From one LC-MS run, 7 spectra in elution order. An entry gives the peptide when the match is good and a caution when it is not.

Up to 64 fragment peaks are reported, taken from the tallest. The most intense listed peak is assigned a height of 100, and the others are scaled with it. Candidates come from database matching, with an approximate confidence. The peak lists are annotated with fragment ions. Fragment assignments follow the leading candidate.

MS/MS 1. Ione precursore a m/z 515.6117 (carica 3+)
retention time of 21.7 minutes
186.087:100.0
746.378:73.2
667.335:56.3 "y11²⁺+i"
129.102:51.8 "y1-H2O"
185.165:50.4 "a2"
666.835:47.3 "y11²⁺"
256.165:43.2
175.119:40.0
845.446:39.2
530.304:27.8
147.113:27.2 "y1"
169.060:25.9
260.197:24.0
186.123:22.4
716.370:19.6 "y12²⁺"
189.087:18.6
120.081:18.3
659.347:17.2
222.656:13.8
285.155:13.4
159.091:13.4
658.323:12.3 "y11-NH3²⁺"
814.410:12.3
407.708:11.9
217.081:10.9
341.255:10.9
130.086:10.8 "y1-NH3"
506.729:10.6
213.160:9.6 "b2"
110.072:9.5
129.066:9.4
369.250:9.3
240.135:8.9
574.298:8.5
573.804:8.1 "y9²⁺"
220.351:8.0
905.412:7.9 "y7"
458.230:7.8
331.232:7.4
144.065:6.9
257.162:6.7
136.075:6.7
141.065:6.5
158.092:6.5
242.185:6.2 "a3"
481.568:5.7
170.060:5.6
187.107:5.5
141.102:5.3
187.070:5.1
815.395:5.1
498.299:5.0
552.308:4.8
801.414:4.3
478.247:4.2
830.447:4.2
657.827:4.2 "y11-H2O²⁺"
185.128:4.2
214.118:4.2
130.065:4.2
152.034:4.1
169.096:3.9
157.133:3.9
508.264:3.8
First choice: LVGEIKEEEKNEK (prob. 90%)
Mods: none; Theoretical neutral mass: 1543.8094 Da; Error: +2.5 ppm; Share of listed intensity explained: 30%; Measured neutral mass: 1543.813 Da; Order taken from the database: G3-E4, I5-K6, E7-E12

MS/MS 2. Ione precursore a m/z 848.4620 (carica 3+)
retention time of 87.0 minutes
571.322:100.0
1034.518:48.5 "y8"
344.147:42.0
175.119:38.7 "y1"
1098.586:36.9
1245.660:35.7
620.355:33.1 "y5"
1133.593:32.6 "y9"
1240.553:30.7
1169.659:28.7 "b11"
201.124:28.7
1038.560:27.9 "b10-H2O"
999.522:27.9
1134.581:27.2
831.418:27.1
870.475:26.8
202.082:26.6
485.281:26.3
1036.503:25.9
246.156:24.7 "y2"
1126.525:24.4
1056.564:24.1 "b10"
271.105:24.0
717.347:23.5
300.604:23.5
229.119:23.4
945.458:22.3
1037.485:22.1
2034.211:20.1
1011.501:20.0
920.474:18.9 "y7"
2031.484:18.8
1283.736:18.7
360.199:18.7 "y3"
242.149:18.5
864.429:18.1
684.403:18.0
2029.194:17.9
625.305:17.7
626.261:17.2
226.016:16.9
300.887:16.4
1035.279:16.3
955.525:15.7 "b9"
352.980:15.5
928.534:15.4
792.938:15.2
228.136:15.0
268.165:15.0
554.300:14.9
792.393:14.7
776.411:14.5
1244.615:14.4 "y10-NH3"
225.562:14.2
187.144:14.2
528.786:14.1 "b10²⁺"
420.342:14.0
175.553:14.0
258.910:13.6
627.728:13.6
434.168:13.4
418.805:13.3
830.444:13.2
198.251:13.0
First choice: KQLAQDTGLTILQVNNWFINAR (prob. 90%)
Mods: none; Theoretical neutral mass: 2542.3656 Da; Error: -0.6 ppm; Share of listed intensity explained: 23%; Measured neutral mass: 2542.364 Da; Order taken from the database: K1-L9, L12-Q13, N16-W17, F18-I19

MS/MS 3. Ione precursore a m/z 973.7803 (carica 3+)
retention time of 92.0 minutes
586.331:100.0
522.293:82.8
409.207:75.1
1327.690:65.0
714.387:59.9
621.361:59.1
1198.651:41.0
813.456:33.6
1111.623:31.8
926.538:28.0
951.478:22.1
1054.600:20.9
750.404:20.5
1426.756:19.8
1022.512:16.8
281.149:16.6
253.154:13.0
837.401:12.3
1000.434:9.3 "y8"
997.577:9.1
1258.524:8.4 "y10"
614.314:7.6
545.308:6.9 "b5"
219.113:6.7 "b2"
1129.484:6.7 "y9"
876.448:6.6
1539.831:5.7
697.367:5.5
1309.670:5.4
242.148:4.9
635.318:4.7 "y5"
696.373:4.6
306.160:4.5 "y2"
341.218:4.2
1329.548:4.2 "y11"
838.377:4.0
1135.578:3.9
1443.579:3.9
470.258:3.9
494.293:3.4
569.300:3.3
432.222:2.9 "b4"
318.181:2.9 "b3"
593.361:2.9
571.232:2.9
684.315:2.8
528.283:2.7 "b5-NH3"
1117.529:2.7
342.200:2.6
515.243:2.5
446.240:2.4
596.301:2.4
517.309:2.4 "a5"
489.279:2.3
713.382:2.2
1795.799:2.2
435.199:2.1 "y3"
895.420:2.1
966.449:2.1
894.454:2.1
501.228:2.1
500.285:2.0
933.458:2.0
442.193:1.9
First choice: AFVNLPTENELTFNAEEYSDISEMR (prob. 90%)
Mods: none; Theoretical neutral mass: 2918.3280 Da; Error: -3.1 ppm; Share of listed intensity explained: 7%; Measured neutral mass: 2918.319 Da; Order taken from the database: A1-F2, P6-N14, Y18-D20, I21-S22, M24-R25

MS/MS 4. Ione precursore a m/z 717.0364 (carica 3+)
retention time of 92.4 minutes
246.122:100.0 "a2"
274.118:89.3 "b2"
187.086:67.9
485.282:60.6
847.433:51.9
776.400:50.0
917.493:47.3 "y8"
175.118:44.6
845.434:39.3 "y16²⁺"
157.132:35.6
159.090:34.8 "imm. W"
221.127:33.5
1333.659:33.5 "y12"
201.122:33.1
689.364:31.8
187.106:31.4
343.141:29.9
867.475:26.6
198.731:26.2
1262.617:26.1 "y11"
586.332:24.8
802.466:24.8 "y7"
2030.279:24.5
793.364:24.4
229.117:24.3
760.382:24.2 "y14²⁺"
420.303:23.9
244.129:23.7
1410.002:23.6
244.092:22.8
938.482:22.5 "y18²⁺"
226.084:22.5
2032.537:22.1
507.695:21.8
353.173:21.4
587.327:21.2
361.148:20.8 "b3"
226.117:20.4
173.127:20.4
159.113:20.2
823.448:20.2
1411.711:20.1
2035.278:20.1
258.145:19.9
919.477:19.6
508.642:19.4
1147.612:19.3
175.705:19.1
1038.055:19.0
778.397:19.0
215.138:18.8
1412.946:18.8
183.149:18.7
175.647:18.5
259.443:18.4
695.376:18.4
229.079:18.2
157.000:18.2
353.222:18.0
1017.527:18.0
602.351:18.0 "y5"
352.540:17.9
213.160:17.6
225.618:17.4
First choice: SWSVGLSVADMVDSIVNNKK (prob. 99%)
Mods: none; Theoretical neutral mass: 2148.0885 Da; Error: -0.5 ppm; Share of listed intensity explained: 27%; Measured neutral mass: 2148.087 Da; Order taken from the database: S1-W2, G5-L6, S7-V8, D10-V12, S14-I15, V16-K20

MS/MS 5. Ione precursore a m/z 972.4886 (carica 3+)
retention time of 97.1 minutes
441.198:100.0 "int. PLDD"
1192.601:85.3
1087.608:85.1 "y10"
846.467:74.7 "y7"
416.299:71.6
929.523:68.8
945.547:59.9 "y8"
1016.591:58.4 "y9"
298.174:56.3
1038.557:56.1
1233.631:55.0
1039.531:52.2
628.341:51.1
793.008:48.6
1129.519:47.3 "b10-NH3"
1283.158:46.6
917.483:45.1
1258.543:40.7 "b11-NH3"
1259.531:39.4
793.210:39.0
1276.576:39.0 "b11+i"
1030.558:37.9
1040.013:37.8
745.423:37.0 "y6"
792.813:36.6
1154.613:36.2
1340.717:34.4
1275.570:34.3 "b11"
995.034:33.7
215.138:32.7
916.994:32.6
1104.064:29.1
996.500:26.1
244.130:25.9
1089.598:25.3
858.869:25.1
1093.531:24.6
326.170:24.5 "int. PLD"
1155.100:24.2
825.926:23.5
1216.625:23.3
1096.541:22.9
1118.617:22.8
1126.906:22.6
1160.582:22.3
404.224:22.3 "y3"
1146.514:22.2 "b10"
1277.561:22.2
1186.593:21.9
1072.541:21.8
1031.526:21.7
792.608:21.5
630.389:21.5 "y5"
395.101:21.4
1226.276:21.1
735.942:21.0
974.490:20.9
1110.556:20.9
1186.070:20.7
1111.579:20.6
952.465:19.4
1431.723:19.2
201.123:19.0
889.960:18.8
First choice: QGSLYHEM(ox)AIEPLDDIAAVTDILTQR (prob. 90%)
Mods: oxidation on M8; Theoretical neutral mass: 2914.4382 Da; Error: +2.0 ppm; Share of listed intensity explained: 29%; Measured neutral mass: 2914.444 Da; Order taken from the database: Q1-I10, P12-I16, T24-R26

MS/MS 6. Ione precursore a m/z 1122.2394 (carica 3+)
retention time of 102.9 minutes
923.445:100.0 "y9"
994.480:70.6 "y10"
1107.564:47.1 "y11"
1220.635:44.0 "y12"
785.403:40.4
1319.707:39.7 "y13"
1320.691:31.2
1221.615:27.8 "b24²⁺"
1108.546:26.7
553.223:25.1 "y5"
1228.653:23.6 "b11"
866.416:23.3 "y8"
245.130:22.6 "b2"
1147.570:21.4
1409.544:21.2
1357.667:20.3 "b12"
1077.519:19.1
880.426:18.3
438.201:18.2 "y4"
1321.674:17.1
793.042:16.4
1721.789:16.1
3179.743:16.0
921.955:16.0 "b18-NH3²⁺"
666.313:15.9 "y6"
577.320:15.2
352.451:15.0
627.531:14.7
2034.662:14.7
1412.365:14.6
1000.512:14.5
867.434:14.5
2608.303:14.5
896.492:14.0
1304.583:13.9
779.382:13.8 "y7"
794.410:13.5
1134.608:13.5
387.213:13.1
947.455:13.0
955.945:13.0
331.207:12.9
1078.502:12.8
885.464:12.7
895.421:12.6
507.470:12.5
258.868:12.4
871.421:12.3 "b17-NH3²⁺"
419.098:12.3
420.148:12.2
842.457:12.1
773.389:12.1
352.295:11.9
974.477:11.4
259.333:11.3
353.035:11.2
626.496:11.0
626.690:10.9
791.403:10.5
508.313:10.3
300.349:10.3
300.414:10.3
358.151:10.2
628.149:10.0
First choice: MLVELSKAQDIEAGDGTTSVVIIAGSLLDSCTK (prob. 90%)
Mods: none; Theoretical neutral mass: 3363.7153 Da; Error: -5.6 ppm; Share of listed intensity explained: 42%; Measured neutral mass: 3363.696 Da; Order taken from the database: M1-L2, V3-I11, A13-V20, S30-K33

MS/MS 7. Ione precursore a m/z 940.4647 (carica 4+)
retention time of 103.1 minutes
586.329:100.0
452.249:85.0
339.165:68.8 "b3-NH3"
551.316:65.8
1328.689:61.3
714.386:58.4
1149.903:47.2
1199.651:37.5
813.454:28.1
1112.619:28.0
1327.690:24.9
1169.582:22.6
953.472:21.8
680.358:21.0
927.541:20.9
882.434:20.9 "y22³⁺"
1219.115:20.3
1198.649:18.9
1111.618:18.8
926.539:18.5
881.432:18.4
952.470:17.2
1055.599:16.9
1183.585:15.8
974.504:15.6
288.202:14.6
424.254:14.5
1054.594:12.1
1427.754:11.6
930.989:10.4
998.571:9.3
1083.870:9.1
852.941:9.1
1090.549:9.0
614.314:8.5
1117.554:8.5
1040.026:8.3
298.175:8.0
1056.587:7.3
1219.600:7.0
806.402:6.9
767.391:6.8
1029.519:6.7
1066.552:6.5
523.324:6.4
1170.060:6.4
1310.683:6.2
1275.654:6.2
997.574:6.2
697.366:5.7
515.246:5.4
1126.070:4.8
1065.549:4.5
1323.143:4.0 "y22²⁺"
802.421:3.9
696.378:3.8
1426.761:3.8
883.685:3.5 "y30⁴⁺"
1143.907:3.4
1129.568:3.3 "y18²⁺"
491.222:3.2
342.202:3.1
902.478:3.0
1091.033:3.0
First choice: VQQEGQTVMLGNSEFDSLVDLISYYEKHPLYR (prob. 60%)
Measured neutral mass: 3757.830 Da

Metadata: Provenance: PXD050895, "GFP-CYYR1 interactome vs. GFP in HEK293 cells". The sample material stems from Homo sapiens. Experimental condition: strain: HEK293; material: cell lysate; extract: GFP-Trap affinity pull-down. The proteins had been digested by trypsin. Instrument = Q Exactive HF-X; fragmentation = HCD.